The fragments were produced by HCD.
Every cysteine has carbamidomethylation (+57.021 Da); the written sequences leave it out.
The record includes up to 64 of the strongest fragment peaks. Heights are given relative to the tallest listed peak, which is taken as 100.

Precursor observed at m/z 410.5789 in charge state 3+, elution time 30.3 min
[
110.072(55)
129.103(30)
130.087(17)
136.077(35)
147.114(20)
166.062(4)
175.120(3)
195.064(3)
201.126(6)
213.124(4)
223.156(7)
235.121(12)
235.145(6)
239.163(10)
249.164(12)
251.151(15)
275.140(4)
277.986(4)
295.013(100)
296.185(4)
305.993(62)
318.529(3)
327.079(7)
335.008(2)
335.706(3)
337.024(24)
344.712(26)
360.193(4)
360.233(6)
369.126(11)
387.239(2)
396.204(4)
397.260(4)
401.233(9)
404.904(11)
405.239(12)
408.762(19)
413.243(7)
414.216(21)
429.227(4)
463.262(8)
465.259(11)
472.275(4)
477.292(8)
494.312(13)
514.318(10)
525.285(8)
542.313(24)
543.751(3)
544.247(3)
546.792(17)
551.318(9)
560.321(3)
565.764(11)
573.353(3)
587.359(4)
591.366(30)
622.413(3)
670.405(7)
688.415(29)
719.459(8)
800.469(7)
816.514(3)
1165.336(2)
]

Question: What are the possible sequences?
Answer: KYLHPPPHLK
Probability correct: 99%
Alternatives: none in contention

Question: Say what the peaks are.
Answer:
Imm-H: 110.072
y1-H2O: 129.103
y1-NH3: 130.087
Imm-Y: 136.077
y1: 147.114
b2-NH3: 275.140
y5(2+): 296.185
y6(2+): 344.712
b3-H2O: 387.239
y3: 397.260
precursor-NH3(3+): 404.904
precursor-NH3(3+) iso1: 405.239
y7(2+): 413.243
int. YLH: 414.216
int. HPPP: 429.227
y4: 494.312
a4: 514.318
b4-NH3: 525.285
b4: 542.313
y9(2+): 551.318
y5: 591.366
y6: 688.415

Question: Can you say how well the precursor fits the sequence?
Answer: The error is +5.5 ppm relative to the theoretical m/z of 410.5766.

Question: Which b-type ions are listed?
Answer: b4.